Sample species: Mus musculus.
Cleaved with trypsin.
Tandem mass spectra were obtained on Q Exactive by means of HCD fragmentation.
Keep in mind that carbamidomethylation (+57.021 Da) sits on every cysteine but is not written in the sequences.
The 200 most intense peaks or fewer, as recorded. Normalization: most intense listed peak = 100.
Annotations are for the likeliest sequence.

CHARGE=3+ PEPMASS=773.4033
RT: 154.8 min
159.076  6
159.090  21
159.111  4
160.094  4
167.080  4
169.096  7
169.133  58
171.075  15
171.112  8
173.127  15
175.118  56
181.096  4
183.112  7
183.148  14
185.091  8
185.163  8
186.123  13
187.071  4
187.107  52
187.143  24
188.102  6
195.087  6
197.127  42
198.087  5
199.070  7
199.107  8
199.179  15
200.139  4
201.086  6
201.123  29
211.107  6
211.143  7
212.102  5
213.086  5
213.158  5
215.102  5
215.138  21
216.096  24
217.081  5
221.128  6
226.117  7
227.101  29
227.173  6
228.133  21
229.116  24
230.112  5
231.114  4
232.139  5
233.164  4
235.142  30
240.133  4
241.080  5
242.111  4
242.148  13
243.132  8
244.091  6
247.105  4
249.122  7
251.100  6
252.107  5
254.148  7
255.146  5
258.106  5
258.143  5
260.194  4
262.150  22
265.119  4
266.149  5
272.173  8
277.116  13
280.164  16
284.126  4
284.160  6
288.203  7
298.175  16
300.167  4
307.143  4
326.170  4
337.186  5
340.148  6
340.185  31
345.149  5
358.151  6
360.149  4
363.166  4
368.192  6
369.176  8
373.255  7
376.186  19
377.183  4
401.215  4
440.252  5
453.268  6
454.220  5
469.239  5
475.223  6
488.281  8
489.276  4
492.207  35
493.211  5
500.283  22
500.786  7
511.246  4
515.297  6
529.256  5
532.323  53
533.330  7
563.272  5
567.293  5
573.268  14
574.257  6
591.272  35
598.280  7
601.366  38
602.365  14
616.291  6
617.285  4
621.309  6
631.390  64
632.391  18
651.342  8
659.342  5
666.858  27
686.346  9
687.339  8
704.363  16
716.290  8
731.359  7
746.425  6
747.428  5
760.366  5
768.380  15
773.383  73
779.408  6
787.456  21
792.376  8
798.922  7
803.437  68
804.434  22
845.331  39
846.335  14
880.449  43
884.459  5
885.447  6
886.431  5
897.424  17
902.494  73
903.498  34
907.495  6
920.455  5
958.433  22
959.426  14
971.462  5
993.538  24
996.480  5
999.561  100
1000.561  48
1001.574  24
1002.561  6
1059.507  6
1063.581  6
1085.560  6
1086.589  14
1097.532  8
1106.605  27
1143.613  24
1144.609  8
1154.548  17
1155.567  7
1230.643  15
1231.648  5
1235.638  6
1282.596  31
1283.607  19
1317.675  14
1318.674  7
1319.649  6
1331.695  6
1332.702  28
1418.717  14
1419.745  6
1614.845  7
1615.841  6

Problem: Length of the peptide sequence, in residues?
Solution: Number of residues: 22.

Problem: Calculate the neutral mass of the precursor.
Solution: First m/z − 1.00728, then × 3: 2317.188 Da.

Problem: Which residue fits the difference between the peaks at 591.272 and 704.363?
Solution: The interval measures 113.091 and matches leucine or isoleucine (L/I), residue mass 113.084.

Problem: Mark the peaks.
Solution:
- 175.118: y1+
- 188.102: a2+
- 198.087: b2-H2O+
- 199.070: b2-NH3+
- 216.096: b2+
- 242.111: int. GSP
- 254.148: int. PVG
- 266.149: int. SPV-H2O
- 280.164: int. PVT-H2O
- 284.160: int. SPV
- 288.203: y2+
- 298.175: int. PVT
- 363.166: b3+
- 369.176: int. PVGD
- 376.186: int. FEV
- 492.207: b4+
- 493.211: b4+ isotope
- 500.283: y9++
- 500.786: y9++ isotope
- 515.297: y4-NH3+
- 529.256: int. PVTSSG
- 532.323: y4+
- 533.330: y4+ isotope
- 573.268: b5-H2O+
- 591.272: b5+
- 631.390: y5+
- 632.391: y5+ isotope
- 659.342: y13++
- 686.346: b6-H2O+
- 687.339: b6-NH3+
- 704.363: b6+
- 746.425: y6+
- 747.428: y6+ isotope
- 798.922: y16-H2O++
- 803.437: y7+
- 804.434: y7+ isotope
- 999.561: y9+
- 1000.561: y9+ isotope
- 1086.589: y10+
- 1143.613: y11+
- 1144.609: y11+ isotope
- 1230.643: y12+
- 1231.648: y12+ isotope
- 1317.675: y13+
- 1318.674: y13+ isotope
- 1319.649: b13+
- 1418.717: y14+
- 1614.845: y16+
- 1615.841: y16+ isotope

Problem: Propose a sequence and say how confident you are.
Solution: NTFEVIPVTSSGSPVGDVPFIR
Conf.: 99%